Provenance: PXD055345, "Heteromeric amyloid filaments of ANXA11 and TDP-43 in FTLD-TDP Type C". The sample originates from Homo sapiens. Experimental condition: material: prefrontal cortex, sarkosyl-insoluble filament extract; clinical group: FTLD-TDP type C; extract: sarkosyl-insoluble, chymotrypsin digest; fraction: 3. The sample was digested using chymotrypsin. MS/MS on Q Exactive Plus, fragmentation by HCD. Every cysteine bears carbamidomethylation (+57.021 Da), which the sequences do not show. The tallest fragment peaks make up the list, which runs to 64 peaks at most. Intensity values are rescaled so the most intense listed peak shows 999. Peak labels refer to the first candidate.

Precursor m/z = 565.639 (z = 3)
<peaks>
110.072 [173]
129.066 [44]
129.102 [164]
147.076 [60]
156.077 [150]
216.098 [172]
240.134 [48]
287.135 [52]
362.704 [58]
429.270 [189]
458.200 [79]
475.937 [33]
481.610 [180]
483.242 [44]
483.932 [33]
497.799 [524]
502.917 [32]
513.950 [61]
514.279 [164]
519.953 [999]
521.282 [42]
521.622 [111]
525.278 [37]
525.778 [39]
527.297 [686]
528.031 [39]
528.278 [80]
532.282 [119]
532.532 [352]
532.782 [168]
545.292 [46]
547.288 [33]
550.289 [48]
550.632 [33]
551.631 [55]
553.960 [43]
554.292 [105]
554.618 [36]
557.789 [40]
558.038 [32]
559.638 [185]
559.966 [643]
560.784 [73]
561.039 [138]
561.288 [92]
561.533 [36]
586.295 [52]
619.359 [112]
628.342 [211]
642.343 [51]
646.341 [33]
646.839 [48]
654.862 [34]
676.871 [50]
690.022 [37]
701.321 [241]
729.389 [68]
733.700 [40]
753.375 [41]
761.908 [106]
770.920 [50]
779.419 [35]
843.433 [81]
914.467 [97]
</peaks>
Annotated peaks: 156.077 [y1 +H], 497.799 [y8^2], 619.359 [y10^2 +KD], 676.871 [y11^2 +D], 527.297 [y13^3 +AR], 458.200 [b4], 586.295 [b5 +K], 701.321 [b6 +D], 761.908 [b13-NH3^2], 559.638 [parent-H2O^3], 559.966 [parent-NH3^3], 110.072 [imm. H]
Proposed sequence: DARDKDSIRRVVQH [0.90]
Mods: none | Chemical formula: C69H119N27O23 | Calculated mass: 1693.8972 Da | Explained intensity: 38% | Bonds covered: 6 of 13 | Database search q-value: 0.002 | Source protein: NADH dehydrogenase [ubiquinone] 1 alpha subcomplex subunit 9, mitochondrial (NDUFA9, Q16795) | Peptide ends: one end was not made by the enzyme